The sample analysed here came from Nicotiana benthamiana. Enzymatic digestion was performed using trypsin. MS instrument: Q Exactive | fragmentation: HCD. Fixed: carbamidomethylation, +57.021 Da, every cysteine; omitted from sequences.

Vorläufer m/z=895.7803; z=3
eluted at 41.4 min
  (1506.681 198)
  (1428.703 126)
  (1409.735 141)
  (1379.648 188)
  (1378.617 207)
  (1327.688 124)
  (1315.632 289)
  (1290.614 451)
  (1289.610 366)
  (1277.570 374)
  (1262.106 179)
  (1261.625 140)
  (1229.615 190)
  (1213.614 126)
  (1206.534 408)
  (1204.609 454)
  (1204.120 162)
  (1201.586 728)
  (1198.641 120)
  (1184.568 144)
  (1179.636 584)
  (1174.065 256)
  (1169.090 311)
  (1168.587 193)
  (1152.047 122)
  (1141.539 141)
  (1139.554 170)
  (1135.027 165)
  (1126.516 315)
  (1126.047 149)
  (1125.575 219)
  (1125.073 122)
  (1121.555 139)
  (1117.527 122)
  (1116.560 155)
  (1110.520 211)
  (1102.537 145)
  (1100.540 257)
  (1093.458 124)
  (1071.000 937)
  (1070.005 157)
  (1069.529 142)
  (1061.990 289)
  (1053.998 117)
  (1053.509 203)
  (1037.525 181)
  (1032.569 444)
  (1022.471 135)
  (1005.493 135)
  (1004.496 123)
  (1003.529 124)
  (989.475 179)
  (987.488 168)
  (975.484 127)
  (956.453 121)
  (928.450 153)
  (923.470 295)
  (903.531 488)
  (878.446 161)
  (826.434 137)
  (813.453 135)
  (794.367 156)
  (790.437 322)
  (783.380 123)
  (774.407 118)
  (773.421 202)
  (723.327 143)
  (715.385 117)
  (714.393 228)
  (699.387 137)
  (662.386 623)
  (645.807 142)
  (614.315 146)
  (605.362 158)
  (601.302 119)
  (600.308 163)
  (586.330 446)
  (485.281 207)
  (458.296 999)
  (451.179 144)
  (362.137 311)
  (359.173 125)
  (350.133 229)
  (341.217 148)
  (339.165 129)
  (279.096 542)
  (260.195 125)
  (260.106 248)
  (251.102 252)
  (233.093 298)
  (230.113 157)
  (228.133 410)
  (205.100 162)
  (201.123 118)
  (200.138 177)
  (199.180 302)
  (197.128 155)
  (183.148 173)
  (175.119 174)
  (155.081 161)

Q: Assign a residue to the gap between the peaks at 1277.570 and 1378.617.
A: Observed difference: 101.047. Matching residue: threonine (T). Residue mass: 101.048.

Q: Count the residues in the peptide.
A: Its length is 24 residues.

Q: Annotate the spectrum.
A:
m/z 260.195: y2
m/z 458.296: y4
m/z 605.362: y5
m/z 662.386: y6
m/z 790.437: y7
m/z 903.531: y8
m/z 1032.569: y9
m/z 1179.636: y10
m/z 1125.073: y20(2+)
m/z 1168.587: y21(2+)
m/z 1204.120: y22(2+)
m/z 1261.625: y23(2+)
m/z 279.096: b2
m/z 350.133: b3
m/z 1093.458: b10
m/z 1206.534: b11
m/z 1277.570: b12
m/z 1378.617: b13
m/z 1506.681: b14
m/z 773.421: y7-NH3
m/z 1116.560: y20-NH3(2+)
m/z 251.102: a2
m/z 1125.575: y20(2+) isotope
m/z 1169.090: y21(2+) isotope

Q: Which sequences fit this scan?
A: YDASDEANRALATQFELQGFPTIK
Match probability: 99%
Other candidates: nothing close

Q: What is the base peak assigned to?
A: The identity of the m/z 458.296 peak is y4: the last 4 residues (PTIK), charge 1+.

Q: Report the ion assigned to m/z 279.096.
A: The ion b2 gives the peak at m/z 279.096; it corresponds to the first 2 residues (YD), charge 1+.

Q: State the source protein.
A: Protein disulfide-isomerase (PDI2, A0A9E7VCB0), residues 87 to 110.

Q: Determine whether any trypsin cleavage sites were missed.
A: The number of missed sites is 1: after R9.